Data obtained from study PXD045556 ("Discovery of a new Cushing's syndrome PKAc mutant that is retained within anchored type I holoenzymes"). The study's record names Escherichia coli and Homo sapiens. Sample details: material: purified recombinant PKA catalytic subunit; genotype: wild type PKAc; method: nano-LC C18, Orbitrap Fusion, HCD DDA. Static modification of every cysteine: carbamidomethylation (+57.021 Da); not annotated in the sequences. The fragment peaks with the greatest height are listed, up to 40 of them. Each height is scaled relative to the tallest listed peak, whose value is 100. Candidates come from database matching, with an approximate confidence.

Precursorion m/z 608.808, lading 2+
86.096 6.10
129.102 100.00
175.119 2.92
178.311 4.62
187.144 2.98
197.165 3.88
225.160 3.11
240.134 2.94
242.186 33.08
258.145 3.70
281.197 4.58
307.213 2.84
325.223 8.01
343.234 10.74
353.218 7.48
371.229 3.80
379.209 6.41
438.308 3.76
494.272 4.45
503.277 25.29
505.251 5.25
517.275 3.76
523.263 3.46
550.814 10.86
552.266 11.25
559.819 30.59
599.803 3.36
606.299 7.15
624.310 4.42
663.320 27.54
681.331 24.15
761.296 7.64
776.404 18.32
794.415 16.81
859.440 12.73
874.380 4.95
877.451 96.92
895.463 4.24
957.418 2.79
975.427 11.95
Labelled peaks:
175.119,y1
379.209,y3
761.296,y7
874.380,y8
975.427,y9
552.266,y10(2+)
242.186,b2
343.234,b3
505.251,y5-H3PO4
606.299,y6-H3PO4
663.320,y7-H3PO4
776.404,y8-H3PO4
877.451,y9-H3PO4
957.418,y9-H2O
503.277,y10-H3PO4(2+)
225.160,b2-NH3
325.223,b3-H2O
438.308,b4-H2O
559.819,prec-H3PO4(2+)
599.803,prec-H2O(2+)
86.096,imm L/I
Best candidate: IKTLGTGS(ph)FGR
Match confidence: moderate, 70%
Other possibilities: IKTLGT(ph)GSFGR, very low, 25%
These differ only in where the modification sits.
Neutral mass: 1215.601 Da